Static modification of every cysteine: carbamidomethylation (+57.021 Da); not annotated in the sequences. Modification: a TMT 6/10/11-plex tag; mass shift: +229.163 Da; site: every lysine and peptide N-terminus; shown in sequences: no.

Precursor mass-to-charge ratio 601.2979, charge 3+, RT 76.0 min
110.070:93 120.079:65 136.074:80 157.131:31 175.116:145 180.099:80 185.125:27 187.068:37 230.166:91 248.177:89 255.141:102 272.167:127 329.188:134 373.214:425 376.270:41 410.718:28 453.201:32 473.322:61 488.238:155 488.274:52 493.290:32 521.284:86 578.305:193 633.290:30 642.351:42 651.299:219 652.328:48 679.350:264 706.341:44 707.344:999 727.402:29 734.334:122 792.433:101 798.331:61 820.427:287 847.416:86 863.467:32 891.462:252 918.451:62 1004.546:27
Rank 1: GSFGELALM[Oxidation]YN[Deamidated]TPR, probability 0.99
Formula: C77[13C]4H125N18[15N]O25S
Error: -11.1 ppm
Matched intensity: 84%
Backbone bonds with an ion: 11 of 13
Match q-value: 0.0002
Neutral mass: 1800.872 Da
Stretches of unproven order: G1-F3
Marked peaks: y1 at 175.12; y2 at 272.17; y3 at 373.21; y4 at 488.24; y5 at 651.30; y6 at 798.33; b3 at 521.28; b4 at 578.31; b5 at 707.34; b6 at 820.43; b7 at 891.46; b8 at 1004.55; y2-NH3 at 255.14; y5-H2O at 633.29; y6-CH4SO at 734.33; y7-CH4SO at 847.42; y8-CH4SO at 918.45; a3 at 493.29; a5 at 679.35; a6 at 792.43; a7 at 863.47; internal LA-CO at 157.13; internal LA at 185.13; internal GE at 187.07; immonium F at 120.08; immonium Y at 136.07; whole tag at 230.17

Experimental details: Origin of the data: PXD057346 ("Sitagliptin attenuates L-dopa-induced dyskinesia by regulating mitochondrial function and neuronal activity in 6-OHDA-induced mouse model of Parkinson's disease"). Sample species: Mus musculus. Experimental condition: run type: fraction series; material: striatum; mixed conditions: vehicle + L-dopa and sitagliptin + L-dopa; fraction: fraction 01. Digestion enzyme: trypsin. Setup: Orbitrap Exploris 240, HCD.